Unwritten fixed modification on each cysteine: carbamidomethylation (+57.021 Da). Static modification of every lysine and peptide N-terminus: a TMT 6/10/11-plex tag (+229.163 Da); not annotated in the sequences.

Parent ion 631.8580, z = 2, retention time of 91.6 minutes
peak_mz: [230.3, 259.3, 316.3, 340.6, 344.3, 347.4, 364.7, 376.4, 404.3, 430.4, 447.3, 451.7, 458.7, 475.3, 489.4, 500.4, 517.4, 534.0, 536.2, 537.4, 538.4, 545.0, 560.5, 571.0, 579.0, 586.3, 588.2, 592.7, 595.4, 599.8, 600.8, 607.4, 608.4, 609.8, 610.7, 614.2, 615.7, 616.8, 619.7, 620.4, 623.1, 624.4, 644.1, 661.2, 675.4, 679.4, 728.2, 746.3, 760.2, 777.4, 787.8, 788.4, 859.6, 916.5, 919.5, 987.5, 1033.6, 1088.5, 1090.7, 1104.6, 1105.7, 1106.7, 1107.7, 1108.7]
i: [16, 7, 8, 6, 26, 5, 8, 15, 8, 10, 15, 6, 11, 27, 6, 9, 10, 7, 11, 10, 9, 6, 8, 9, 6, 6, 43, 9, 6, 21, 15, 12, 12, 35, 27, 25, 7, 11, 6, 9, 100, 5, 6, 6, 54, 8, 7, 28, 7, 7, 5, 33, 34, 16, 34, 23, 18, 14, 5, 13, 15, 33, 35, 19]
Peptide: NMLSALGATR
Confidence: almost certain
Monoisotopic mass: 1261.7015 Da
Matched intensity: 47%
Bond coverage: 7 of 9
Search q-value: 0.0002
Source protein: Aminopeptidase (PAPYR_6119, A0ABQ8UIX4)
Position in protein: 858-867
Organism: Paratrimastix pyriformis
Precursor neutral mass: 1261.701 Da
Annotated peaks: 623.1 (precursor-H2O++), 675.4 (y7 or b4), 588.2 (y6 or b3), 859.6 (b6), 919.5 (y9), 788.4 (y8), 746.3 (b5), 475.3 (b2), 344.3 (b1), 987.5 (b8), 916.5 (b7), 447.3 (a2), 1088.5 (b9), 517.4 (y5), 404.3 (y4), 316.3 (a1), 560.5 (a3), 347.4 (y3)

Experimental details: Sample origin: Paratrimastix pyriformis. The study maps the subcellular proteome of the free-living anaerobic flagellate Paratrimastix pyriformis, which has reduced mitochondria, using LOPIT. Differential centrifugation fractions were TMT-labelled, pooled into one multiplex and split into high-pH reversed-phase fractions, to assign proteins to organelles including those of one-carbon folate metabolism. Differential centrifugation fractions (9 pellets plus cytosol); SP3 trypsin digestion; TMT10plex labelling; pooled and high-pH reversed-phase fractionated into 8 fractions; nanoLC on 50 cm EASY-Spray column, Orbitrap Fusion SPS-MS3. Conditions of this sample: material: cells; tmt channels: differential centrifugation subcellular fractions (LOPIT). The proteins were cleaved with trypsin. Instrument = Orbitrap Fusion; fragmentation = CID. MS2 resolution: low (0.5 m/z tolerance).